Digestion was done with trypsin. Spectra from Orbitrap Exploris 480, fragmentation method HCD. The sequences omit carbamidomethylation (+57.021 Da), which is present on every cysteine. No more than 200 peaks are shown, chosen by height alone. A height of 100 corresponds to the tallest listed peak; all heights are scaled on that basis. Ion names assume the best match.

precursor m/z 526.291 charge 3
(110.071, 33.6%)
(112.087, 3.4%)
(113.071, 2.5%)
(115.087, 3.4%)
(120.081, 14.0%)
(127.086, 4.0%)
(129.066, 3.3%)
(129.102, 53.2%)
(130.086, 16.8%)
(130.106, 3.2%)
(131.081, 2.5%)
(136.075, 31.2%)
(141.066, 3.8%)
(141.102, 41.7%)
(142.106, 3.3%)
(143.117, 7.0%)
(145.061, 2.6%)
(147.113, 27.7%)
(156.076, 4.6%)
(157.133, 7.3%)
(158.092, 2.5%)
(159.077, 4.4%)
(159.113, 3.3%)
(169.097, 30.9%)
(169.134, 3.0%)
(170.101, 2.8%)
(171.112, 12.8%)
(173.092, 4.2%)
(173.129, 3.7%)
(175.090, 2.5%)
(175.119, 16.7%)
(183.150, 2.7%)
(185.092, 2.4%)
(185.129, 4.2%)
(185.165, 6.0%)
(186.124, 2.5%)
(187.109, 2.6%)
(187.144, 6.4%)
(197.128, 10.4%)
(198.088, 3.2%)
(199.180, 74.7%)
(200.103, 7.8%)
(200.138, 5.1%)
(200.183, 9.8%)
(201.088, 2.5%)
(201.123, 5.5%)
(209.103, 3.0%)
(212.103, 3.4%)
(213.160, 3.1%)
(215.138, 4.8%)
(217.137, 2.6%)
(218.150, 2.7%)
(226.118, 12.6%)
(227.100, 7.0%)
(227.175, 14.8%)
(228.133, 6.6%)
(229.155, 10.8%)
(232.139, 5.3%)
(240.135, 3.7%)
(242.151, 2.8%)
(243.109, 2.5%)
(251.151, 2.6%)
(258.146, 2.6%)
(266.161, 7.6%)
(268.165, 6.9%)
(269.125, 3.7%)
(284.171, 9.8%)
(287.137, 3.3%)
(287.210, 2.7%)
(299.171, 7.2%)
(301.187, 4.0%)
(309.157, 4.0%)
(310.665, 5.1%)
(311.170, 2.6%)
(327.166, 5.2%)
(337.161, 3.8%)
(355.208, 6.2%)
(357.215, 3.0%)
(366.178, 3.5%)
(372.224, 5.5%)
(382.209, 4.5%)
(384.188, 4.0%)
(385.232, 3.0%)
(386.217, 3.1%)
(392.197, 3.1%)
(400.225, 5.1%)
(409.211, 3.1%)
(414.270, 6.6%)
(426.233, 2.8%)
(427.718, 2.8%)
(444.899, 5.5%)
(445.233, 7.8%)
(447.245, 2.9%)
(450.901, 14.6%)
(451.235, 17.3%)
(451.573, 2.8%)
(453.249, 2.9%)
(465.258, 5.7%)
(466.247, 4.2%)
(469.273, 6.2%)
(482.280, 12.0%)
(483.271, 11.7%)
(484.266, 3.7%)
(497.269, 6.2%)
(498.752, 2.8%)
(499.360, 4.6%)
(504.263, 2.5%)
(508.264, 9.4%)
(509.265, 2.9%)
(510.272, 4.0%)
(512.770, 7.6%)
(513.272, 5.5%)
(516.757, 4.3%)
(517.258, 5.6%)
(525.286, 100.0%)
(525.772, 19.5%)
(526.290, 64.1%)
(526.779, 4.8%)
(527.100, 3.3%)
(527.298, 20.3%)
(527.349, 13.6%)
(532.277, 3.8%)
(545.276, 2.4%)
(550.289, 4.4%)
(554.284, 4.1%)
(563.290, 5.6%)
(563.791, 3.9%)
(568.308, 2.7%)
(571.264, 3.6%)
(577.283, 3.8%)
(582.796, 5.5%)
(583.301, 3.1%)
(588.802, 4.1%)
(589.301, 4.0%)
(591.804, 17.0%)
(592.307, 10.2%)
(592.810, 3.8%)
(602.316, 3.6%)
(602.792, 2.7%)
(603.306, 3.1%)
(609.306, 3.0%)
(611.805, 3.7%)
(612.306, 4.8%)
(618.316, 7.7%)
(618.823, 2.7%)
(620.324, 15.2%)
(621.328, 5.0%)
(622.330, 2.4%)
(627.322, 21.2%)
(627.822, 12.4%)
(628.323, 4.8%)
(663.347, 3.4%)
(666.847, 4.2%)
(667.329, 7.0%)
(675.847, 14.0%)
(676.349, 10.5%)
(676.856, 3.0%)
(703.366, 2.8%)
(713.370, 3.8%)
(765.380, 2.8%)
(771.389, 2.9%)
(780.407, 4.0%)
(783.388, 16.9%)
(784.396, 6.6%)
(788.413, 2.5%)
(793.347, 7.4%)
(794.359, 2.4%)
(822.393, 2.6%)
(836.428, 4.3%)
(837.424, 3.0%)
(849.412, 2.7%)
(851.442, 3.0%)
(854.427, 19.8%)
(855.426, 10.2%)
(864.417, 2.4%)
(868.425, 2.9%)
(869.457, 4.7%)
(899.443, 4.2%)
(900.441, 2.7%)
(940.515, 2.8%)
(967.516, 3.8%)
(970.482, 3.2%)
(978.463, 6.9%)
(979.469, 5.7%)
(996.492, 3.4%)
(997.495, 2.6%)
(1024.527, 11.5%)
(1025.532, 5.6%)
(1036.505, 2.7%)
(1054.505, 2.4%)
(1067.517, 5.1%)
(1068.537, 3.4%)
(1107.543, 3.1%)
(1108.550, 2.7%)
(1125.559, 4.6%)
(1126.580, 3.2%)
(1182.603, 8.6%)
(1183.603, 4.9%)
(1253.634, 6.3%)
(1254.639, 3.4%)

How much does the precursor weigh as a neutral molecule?
From (m/z − 1.00728) × 3 we get 1575.851 Da.

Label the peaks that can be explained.
y1	147.11
y2	284.17
y3	355.21
y4	483.27
y5	620.32
y5(2+)	310.67
y6	783.39
y6(2+)	392.20
y7	854.43
y7(2+)	427.72
y8	967.52
y9	1024.53
y9(2+)	512.77
y10(2+)	563.29
y11	1182.60
y11(2+)	591.80
y12	1253.63
y12(2+)	627.32
y13(2+)	675.85
y13(3+)	450.90
b2	227.18
y1-18	129.10
y1-17	130.09
y2-18	266.16
y4-18	465.26
y4-17	466.25
y5-17	603.31
y9-17(2+)	504.26
y10-18(2+)	554.28
y11-18(2+)	582.80
y12-18(2+)	618.32
y13-18(2+)	666.85
y13-17(2+)	667.33
a2	199.18
precursor(3+)	526.29
int(AG)	129.07
int(GT-28)	131.08
int(GT-18)	141.07
int(PA-28)	141.10
int(GL-28)	143.12
int(LA-28)	157.13
int(GT)	159.08
int(PA)	169.10
int(GL)	171.11
int(LA)	185.13
int(QA)	200.10
int(AH)	209.10
int(PAG)	226.12
int(GLA)	242.15
int(AGTG)	287.14
int(PAGT)	327.17
int(HQA)	337.16
int(PAGTG)	384.19
int(PAGTGL)	497.27
imm. H	110.07
imm. Y	136.08
y1-18+i	130.11
int(PA-28)+i	142.11
int(PA)+i	170.10
a2+i	200.18
y13(3+)+i	451.24
y13(3+)+2i	451.57
y9(2+)+i	513.27
y10(2+)+i	563.79
y11-18(2+)+i	583.30
y11(2+)+i	592.31
y11(2+)+2i	592.81
y12-18(2+)+i	618.82
y5+i	621.33
y5+2i	622.33
y12(2+)+i	627.82
y12(2+)+2i	628.32
y13(2+)+i	676.35
y13(2+)+2i	676.86
y6+i	784.40
y7+i	855.43
y9+i	1025.53
y11+i	1183.60
y12+i	1254.64

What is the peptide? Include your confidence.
{"LIPAGTGLAYHQAHK": 0.99}